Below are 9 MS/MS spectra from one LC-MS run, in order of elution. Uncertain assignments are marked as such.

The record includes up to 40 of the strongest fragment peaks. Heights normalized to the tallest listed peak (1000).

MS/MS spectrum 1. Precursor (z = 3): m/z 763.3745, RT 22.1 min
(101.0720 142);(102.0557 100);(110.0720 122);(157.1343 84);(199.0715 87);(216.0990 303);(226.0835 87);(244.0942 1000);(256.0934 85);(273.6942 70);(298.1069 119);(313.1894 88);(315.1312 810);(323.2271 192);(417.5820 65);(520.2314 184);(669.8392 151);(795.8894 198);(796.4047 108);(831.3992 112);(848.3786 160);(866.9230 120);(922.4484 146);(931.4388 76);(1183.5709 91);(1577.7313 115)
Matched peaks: -
Likeliest peptide: no reliable match

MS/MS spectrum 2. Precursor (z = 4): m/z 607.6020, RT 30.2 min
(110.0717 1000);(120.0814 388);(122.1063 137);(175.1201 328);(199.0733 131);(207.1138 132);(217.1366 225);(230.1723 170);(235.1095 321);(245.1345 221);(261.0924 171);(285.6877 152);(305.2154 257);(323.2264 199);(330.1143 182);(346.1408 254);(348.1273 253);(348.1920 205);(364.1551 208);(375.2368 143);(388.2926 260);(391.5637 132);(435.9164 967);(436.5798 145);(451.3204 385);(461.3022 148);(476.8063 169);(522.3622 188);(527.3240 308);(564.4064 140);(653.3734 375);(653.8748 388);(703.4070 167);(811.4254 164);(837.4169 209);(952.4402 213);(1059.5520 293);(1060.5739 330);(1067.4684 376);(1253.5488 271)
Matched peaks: -
Likeliest peptide: unidentified

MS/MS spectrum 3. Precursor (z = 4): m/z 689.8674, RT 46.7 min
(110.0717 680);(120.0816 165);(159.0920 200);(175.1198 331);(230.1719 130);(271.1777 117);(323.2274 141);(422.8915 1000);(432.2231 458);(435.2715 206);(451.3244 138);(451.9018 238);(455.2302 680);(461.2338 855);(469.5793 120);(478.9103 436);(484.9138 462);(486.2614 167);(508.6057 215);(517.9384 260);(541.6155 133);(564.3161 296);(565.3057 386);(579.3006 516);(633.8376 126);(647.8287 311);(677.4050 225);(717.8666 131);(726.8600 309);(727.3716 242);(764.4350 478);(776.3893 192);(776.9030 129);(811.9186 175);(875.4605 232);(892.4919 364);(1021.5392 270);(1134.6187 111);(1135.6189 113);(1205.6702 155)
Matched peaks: -
Likeliest peptide: unknown

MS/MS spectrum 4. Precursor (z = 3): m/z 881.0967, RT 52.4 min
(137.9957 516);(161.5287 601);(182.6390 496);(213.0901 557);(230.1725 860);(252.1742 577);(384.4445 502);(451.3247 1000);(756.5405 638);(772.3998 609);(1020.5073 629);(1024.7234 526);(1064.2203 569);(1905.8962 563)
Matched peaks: -
Likeliest peptide: unassigned

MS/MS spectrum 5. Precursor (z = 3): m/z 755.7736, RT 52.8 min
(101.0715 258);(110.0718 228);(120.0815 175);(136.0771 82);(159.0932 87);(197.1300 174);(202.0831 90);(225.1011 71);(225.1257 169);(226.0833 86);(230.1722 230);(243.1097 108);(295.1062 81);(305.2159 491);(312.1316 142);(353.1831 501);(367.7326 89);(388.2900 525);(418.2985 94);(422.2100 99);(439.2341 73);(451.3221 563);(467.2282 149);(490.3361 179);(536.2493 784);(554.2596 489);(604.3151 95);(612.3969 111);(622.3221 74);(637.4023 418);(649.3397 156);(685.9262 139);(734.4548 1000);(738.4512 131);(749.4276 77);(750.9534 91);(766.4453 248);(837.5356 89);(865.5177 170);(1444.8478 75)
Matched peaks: -
Likeliest peptide: no confident match

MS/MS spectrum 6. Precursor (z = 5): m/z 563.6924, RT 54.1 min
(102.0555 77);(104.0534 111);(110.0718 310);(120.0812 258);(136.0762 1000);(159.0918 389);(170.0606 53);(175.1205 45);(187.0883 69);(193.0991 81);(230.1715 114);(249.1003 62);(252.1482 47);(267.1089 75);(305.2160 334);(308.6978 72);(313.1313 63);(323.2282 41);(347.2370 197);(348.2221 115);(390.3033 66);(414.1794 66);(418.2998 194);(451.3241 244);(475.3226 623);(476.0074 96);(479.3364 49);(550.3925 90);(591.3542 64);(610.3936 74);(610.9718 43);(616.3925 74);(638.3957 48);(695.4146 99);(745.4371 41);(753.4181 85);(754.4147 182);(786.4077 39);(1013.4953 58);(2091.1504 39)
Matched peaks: -
Likeliest peptide: no peptide assigned

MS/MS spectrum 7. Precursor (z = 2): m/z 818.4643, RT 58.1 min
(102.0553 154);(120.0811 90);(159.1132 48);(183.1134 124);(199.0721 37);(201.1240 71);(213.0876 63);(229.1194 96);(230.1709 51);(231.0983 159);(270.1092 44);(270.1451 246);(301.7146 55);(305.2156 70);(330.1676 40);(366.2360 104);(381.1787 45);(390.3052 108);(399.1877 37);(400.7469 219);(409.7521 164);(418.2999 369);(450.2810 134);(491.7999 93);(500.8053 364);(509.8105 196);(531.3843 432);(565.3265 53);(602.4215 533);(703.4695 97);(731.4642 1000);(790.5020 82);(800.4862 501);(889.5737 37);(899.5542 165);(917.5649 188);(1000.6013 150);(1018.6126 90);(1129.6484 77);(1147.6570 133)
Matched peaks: -
Likeliest peptide: unknown

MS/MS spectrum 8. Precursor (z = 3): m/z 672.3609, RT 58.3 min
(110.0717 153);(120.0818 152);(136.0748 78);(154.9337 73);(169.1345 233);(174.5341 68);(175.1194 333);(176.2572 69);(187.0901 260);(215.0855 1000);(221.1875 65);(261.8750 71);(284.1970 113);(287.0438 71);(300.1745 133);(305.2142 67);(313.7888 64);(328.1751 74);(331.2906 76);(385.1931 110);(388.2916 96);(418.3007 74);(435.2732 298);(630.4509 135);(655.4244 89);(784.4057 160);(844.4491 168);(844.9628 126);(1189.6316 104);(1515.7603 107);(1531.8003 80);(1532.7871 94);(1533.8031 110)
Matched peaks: -
Likeliest peptide: unidentified

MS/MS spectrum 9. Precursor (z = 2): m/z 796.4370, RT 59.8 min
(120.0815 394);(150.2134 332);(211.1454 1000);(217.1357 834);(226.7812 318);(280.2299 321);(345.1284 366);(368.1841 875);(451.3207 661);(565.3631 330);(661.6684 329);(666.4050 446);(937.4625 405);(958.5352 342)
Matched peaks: -
Likeliest peptide: no confident match

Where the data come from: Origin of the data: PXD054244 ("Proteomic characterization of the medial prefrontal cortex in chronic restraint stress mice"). The origin of the sample is Mus musculus. Sample details: material: medial prefrontal cortex. Protein digestion was performed with trypsin. The measurements were made on Orbitrap Fusion Lumos.